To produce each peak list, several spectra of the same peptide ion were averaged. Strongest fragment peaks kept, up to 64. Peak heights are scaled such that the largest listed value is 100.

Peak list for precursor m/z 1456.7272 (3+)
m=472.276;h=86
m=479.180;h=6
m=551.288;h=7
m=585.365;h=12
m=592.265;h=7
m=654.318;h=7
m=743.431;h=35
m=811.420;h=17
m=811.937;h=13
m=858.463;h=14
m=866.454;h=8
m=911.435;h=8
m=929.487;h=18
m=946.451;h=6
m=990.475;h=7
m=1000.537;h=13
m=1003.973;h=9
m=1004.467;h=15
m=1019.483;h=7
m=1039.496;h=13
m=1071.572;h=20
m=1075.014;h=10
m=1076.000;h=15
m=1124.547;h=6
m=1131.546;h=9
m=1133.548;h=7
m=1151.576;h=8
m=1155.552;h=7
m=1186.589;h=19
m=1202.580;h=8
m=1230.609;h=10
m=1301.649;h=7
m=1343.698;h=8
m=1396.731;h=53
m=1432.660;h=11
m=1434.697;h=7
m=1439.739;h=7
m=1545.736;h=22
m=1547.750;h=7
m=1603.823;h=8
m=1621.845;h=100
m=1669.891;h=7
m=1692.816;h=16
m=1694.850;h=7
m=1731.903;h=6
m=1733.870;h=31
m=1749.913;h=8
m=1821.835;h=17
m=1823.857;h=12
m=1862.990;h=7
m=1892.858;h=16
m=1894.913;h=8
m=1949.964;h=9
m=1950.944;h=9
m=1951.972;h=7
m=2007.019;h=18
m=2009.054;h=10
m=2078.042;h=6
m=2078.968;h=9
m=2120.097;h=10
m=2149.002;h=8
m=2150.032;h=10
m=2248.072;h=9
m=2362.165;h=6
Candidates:
  GEEYIVGQAAHNYLFEAGGAAVLGSIQ(deam)PQPIDAAADGTLPLN(deam)K | near certain
PTMs: deamidation on Q27 and deamidation on N42; Monoisotopic mass: 4367.1598 Da; Intensity explained: 69%; Cleavages seen: 22 of 42; Order not shown by the fragments: G1-Y4, V6-H11, N12-Y13, L23-Q27, P28-Q29, P30-I31, G37-T38, P40-K43
What each peak is:
* 472.28 = y4
* 479.18 = b4
* 551.29 = int PQPID
* 585.37 = y5
* 592.27 = b5
* 743.43 = y7
* 811.42 = y16++
* 858.46 = y8
* 911.44 = b16++
* 929.49 = y9
* 1000.54 = y10
* 1003.97 = b19++
* 1004.47 = b19++ iso1
* 1039.50 = b20++
* 1071.57 = y11
* 1075.01 = b21++
* 1124.55 = b22++
* 1155.55 = b11
* 1186.59 = y12
* 1396.73 = y14
* 1432.66 = b13
* 1545.74 = b14
* 1603.82 = y16-H2O
* 1621.85 = y16
* 1692.82 = b15
* 1733.87 = y17-NH3
* 1821.84 = b16
* 1892.86 = b17
* 2149.00 = b21
* 2150.03 = b21 iso1
* 2248.07 = b22

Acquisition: The sample under study is from Escherichia coli. Fragmentation used: HCD.